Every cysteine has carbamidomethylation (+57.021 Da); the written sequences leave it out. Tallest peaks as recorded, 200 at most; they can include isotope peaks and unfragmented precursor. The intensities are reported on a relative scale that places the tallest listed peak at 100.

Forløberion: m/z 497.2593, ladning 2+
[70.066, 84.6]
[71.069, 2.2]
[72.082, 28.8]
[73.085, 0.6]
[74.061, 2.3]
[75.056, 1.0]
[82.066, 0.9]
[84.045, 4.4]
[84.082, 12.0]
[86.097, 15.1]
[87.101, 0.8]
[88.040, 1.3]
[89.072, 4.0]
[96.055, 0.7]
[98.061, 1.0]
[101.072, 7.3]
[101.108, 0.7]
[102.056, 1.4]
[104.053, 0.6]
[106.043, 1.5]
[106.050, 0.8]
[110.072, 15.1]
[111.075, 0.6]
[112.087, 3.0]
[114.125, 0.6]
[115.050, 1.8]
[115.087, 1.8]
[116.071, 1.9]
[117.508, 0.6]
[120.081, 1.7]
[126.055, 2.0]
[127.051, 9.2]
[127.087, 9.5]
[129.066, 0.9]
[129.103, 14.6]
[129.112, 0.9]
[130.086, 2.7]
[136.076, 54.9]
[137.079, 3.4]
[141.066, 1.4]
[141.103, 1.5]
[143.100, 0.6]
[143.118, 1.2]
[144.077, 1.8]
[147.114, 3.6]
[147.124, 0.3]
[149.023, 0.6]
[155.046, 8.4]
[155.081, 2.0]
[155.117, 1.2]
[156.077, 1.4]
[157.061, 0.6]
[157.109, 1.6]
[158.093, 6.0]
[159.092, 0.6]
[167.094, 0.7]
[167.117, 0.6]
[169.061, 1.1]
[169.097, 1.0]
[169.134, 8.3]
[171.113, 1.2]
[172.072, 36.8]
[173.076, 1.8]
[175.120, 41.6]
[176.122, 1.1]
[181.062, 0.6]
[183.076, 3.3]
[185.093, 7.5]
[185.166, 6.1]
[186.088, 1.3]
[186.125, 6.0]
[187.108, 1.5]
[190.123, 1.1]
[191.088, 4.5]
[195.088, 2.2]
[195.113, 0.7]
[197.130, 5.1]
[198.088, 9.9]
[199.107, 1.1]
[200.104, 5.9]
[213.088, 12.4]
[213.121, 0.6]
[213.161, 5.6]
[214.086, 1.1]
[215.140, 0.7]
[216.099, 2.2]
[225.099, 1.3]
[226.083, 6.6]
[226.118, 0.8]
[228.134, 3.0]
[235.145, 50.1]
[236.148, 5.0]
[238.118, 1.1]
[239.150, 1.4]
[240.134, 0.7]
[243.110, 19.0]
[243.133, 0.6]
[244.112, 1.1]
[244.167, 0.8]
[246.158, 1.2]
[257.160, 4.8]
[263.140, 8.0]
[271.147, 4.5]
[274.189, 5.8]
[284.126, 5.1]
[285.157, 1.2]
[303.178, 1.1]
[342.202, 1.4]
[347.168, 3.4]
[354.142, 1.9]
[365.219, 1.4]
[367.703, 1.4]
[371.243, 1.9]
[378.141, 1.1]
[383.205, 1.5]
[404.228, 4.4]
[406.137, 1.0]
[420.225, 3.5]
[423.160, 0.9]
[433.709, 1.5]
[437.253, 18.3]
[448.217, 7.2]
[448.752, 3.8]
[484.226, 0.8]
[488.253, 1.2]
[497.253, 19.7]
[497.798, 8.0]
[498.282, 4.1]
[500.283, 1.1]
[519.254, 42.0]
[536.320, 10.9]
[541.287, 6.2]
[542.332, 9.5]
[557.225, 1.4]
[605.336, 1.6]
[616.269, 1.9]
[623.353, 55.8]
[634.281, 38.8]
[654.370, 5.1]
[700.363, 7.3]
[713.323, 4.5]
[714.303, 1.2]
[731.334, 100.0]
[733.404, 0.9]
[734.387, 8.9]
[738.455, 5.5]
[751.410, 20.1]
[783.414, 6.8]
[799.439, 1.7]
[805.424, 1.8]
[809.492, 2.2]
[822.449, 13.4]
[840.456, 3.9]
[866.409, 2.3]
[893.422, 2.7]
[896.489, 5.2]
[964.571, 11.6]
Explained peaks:
175.12,y_1+ +R
274.19,y_2+ +V
437.25,y_3+ +Y
536.32,y_4+ +V
623.35,y_5+ +S
751.41,y_6+ +Q
822.45,y_7+ +A
172.07,b_2+ +GN
243.11,b_3+ +A
157.11,y_1-H2O+
158.09,y_1-NH3+
257.16,y_2-NH3+
420.23,y_3-NH3+
605.34,y_5-H2O+
303.18,y_5-H2O++
733.40,y_6-H2O+
734.39,y_6-NH3+
805.42,y_7-NH3+
155.05,b_2-NH3+
225.10,b_3-H2O+
226.08,b_3-NH3+
354.14,b_4-NH3+
144.08,a_2+
488.25,precursor-H2O++
72.08,imm V
84.05,imm Q-NH3
101.07,imm Q
112.09,imm R-NH3
129.11,imm R
136.08,imm Y
73.09,imm V 13C
137.08,imm Y 13C
173.08,b_2+ 13C
176.12,y_1+ 13C
244.11,b_3+ 13C
First choice: GNAQSVYVR
Conf.: 0.99
Modified residues: none; Formula: C42H68N14O14; Theoretical neutral mass: 992.5039 Da; Mass error: +0.1 ppm; Bonds covered: 7 of 8; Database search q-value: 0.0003; Protein: Virulence protein (SRIMR7_38380, A0ABY3ZCX4); Position in protein: 102-110; Species: Streptomyces rimosus

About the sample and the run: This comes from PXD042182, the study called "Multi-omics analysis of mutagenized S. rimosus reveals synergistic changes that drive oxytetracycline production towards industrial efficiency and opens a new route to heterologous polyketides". The sample originates from Streptomyces rimosus subsp. rimosus. Experimental condition: material: cells. Protein digestion was performed with trypsin. Measurements were performed with Q Exactive HF as the instrument. The software merged each recognised isotope cluster into one peak at charge 1.